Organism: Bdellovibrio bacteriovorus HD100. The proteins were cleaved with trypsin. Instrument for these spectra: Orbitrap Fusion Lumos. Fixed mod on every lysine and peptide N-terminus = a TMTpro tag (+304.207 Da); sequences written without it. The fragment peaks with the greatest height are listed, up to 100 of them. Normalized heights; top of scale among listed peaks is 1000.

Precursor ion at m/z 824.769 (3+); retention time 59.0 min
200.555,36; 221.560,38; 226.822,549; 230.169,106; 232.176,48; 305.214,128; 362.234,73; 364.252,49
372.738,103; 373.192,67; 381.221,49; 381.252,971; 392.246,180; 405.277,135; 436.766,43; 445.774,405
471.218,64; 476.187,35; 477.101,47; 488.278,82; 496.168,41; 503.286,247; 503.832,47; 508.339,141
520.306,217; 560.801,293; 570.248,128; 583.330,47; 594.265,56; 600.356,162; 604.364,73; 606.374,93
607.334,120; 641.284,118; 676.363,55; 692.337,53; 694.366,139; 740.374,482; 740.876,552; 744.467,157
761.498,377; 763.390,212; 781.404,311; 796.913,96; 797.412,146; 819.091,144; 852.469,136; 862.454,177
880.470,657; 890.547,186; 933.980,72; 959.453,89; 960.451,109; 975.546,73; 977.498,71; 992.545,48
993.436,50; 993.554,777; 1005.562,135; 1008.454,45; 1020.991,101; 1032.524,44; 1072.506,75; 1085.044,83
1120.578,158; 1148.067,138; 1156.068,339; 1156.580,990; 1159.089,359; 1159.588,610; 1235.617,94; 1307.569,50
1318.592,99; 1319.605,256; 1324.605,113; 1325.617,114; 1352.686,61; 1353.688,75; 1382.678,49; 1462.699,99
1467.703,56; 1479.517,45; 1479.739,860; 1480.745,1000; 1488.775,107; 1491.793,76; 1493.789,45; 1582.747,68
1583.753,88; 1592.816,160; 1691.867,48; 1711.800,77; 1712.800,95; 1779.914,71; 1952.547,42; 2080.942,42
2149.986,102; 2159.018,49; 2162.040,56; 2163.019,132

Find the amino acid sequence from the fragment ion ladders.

Neutral precursor mass: 2471.285 Da, from m/z 824.769 at charge 3+.

The y ions, taken from the C-terminus, build up from water plus a proton (19.018):
y2 508.339: +489.321 = a gap consistent with G + K(+304.21)
y4 761.498: +253.159 = a gap consistent with P + R
y5 890.547: +129.049 = E
y6 1005.562: +115.015 = D
y7 1120.578: +115.016 = D
y8 1235.617: +115.039 = D
y9 1382.678: +147.061 = F
y10 1479.739: +97.061 = P
y11 1592.816: +113.077 = L/I
y12 1691.867: +99.051 = V
Gap from the last y ion to MH+: 780.43 = an unread stretch

The b series is read from the N-terminus and starts from a proton (1.007):
b1 392.246: +391.239 = S with the terminal +304.21
b2 520.306: +128.060 = Q
b3 607.334: +87.028 = S
b4 694.366: +87.032 = S
b5 781.404: +87.038 = S
b6 880.470: +99.066 = V
b7 993.554: +113.084 = L/I
b 1352.686: +359.132 = an unread stretch
b 1467.703: +115.017 = D
b 1582.747: +115.044 = D
b 1711.800: +129.053 = E

These steps get as far as SQSSSVLPFDDDE[253.159 Da][489.321 Da], leaving the gaps open. Any L could be I.

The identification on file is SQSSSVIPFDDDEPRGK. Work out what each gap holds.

253.159 Da is PR, whose residues add up to 253.154.
489.321 Da is GK(tmtpro), whose residues add up to 489.324.
Total: 2471.279 Da calculated, 2471.285 Da from the precursor.

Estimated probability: 99%
Fragment annotation:
| m/z | ion |
|---|---|
| 508.34 | y2 |
| 761.50 | y4 |
| 381.25 | y4^2+ |
| 890.55 | y5 |
| 445.77 | y5^2+ |
| 1005.56 | y6 |
| 503.29 | y6^2+ |
| 1120.58 | y7 |
| 560.80 | y7^2+ |
| 1235.62 | y8 |
| 1382.68 | y9 |
| 1479.74 | y10 |
| 740.37 | y10^2+ |
| 1592.82 | y11 |
| 796.91 | y11^2+ |
| 1691.87 | y12 |
| 392.25 | b1 |
| 520.31 | b2 |
| 607.33 | b3 |
| 694.37 | b4 |
| 781.40 | b5 |
| 880.47 | b6 |
| 993.55 | b7 |
| 1352.69 | b10 |
| 1467.70 | b11 |
| 1582.75 | b12 |
| 1711.80 | b13 |
| 744.47 | y4-17 |
| 372.74 | y4-17^2+ |
| 436.77 | y5-18^2+ |
| 1462.70 | y10-17 |
| 1032.52 | y16-17^2+ |
| 676.36 | b4-18 |
| 763.39 | b5-18 |
| 862.45 | b6-18 |
| 975.55 | b7-18 |
| 364.25 | a1 |
| 852.47 | a6 |
| 819.09 | precursor-17^3+ |
| 305.21 | cleaved tag |
| 740.88 | y10^2+ 13C |
| 797.41 | y11^2+ 13C |
| 1353.69 | b10 13C |
| 1480.75 | y10 13C |
| 1583.75 | b12 13C |
| 1712.80 | b13 13C |